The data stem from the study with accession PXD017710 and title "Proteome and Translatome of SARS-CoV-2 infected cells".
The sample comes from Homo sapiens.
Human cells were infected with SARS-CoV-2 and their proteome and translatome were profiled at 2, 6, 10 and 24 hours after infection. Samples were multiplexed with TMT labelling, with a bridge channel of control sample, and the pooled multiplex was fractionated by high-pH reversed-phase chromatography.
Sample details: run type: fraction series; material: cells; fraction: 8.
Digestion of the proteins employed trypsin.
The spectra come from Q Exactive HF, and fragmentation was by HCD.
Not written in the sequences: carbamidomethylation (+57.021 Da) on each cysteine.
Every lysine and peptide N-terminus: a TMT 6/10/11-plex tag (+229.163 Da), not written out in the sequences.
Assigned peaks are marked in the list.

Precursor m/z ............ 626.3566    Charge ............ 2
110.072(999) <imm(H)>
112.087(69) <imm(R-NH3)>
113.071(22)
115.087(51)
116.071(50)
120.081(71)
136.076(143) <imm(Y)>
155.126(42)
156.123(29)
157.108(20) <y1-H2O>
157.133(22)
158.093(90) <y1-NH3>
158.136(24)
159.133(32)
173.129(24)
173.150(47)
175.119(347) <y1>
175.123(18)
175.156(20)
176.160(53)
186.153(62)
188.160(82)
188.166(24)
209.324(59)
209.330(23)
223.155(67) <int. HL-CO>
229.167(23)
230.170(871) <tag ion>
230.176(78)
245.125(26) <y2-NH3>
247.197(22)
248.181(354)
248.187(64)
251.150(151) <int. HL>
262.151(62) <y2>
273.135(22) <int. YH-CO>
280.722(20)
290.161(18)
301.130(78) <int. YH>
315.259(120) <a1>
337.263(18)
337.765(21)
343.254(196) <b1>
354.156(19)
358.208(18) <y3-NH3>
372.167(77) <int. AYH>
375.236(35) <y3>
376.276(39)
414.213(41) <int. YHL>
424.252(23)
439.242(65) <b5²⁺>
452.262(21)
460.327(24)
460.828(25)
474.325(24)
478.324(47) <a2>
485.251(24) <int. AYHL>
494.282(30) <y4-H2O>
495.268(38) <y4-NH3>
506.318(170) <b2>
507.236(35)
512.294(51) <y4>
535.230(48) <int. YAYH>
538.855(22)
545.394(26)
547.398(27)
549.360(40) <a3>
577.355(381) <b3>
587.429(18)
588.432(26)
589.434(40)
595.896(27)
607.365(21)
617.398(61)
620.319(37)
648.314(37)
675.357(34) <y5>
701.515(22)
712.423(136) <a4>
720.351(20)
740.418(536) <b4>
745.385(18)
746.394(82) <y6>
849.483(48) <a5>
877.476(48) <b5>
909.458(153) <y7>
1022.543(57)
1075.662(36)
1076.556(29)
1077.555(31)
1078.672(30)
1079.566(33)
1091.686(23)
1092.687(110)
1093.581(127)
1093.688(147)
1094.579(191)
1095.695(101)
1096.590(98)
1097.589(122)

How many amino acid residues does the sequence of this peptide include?
The peptide has 8 residues.

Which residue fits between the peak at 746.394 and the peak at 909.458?
They sit 163.064 apart, and that matches tyrosine (Y) (residue mass 163.063).

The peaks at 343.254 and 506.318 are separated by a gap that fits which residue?
A gap of 163.064 fits tyrosine (Y), residue mass 163.063.

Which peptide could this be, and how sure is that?
#1 LYAYHLSR | 99%

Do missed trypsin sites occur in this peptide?
No.